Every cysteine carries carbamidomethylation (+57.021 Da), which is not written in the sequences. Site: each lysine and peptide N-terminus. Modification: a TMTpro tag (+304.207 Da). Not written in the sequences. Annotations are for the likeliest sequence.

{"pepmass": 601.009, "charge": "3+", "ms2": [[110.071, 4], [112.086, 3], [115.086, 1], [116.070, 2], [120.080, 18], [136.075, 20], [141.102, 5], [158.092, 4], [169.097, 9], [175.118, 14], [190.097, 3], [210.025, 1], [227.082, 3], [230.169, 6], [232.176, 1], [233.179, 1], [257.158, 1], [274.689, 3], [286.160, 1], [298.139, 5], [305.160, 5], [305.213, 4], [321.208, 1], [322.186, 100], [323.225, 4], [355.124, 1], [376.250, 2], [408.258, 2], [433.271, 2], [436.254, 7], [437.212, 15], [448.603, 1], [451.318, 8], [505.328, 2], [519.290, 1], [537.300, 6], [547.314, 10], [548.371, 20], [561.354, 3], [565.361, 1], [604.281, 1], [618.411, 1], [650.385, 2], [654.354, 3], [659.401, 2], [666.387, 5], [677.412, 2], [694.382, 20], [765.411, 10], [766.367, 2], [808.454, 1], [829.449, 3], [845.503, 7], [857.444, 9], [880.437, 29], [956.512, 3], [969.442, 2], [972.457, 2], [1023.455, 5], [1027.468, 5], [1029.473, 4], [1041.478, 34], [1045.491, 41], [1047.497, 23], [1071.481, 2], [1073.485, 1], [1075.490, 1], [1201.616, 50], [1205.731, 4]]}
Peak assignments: 451.318 -> y1; 548.371 -> y2; 274.689 -> y2(2+); 677.412 -> y3; 845.503 -> y5; 376.250 -> b1; 433.271 -> b2; 547.314 -> b3; 694.382 -> b4; 857.444 -> b5; 956.512 -> b6; 659.401 -> y3-H2O; 666.387 -> a4; 829.449 -> a5; 298.139 -> int(PAE); 120.080 -> imm F; 136.075 -> imm Y; 305.213 -> tag ion
Sequence: AGNFYVPAEPK - near certain, 99%
Molecular formula: C72[13C]14H131N15[15N]4O22
Calculated mass: 1800.0067 Da
Intensity explained: 25%
Bonds covered: 9 of 10
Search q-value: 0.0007
Residues the ladder does not order: P7-A8

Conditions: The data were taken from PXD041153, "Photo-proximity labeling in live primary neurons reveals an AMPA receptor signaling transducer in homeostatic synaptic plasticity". In terms of species, the sample is from Rattus norvegicus. Experimental condition: material: primary neurons. Peptides were produced with trypsin as the protease. Mass spectrometer used: Orbitrap Exploris 480. These are deconvoluted peaks, so an ion of higher charge, the precursor included, can appear at its 1+ m/z.